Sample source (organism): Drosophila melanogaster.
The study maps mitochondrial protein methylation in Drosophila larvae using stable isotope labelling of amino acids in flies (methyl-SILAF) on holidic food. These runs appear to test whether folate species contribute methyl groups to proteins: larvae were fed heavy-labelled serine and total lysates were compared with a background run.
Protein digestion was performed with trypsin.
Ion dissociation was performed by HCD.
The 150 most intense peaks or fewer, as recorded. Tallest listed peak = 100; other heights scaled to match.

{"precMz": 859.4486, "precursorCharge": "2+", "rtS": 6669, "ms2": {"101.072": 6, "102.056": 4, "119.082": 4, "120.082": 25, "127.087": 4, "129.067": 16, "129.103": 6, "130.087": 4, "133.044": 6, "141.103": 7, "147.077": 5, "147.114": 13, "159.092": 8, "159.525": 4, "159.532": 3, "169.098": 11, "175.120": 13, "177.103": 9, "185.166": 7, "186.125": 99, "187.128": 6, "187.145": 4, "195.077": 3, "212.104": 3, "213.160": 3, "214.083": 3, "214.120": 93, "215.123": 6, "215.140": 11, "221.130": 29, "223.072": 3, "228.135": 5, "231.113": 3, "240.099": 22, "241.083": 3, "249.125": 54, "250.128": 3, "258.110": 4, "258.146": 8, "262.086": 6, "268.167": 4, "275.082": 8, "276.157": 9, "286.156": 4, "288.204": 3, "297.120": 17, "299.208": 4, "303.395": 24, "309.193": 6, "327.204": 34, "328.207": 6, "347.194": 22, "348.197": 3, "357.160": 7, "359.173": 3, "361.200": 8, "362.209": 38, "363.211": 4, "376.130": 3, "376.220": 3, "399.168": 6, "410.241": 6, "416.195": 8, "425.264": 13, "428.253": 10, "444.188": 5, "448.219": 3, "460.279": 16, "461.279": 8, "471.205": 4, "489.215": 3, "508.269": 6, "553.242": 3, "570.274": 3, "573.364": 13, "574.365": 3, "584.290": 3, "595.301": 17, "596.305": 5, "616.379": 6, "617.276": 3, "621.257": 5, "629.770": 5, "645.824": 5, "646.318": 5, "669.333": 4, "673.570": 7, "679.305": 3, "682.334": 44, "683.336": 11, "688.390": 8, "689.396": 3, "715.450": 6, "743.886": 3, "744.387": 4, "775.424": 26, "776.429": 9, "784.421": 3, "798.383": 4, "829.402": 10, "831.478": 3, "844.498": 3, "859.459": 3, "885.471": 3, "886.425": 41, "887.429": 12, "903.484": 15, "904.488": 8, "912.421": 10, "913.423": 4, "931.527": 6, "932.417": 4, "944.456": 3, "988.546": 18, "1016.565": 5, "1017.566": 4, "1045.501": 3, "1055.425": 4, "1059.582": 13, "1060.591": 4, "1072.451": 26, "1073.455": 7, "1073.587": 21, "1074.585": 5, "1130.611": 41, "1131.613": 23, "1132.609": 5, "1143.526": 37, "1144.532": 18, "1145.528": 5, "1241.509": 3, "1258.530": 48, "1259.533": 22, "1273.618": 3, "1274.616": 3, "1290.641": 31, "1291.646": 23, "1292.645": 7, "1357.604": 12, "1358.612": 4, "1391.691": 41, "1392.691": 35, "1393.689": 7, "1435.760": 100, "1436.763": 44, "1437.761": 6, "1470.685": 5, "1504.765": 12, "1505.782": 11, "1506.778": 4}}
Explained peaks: a2 186.125, b2 214.120, y13 1391.691, y11 1130.611, y13 isotope 1392.691, b3 327.204, y12 1290.641, y7 775.424, y12 isotope 1291.646, y11 isotope 1131.613, y3 347.194, y10 1073.587, y4 460.279, y8 903.484, y5 573.364, y1 147.114, y14 1504.765, b4 428.253, y2 276.157, y7 isotope 776.429, y6 688.390, y2-H2O 258.146, y4 isotope 461.279, int. C[Carbamidomethyl]GG 275.082, y8 isotope 904.488, y13 2nd isotope 1393.689, y12 2nd isotope 1292.645, imm(Q) 101.072, b2 isotope 215.123, imm(C(cam)) 133.044, b3-H2O 309.193, b3 isotope 328.207, y1-H2O 129.103, b4-H2O 410.241, a2 isotope 187.128, y12 2+ 645.824, int. GGL 228.135, y10 isotope 1074.585, y9 1016.565, y11 2nd isotope 1132.609, b8-NH3 798.383, imm(E) 102.056, y9 isotope 1017.566, y1-NH3 130.087, y14-H2O 2+ isotope 744.387, a3 299.208, y5 isotope 574.365, y12-NH3 1273.618, y3 isotope 348.197, y8-H2O 885.471, b5-H2O 570.274, int. TC[Carbamidomethyl]GG 376.130, y6 isotope 689.396, y12-NH3 isotope 1274.616, y14-H2O 2+ 743.886
First choice: NVLTC[Carbamidomethyl]GGLQSDLLAEK (prob. 0.99)
PTMs: carbamidomethylation on C5 | Molecular formula: C72H124N20O26S | Error: +6.4 ppm | Share of listed intensity explained: 42% | Cleavages seen: 14 of 15 | Organism: Drosophila melanogaster | Neutral mass: 1716.883 Da | Stretches of unproven order: N1-V2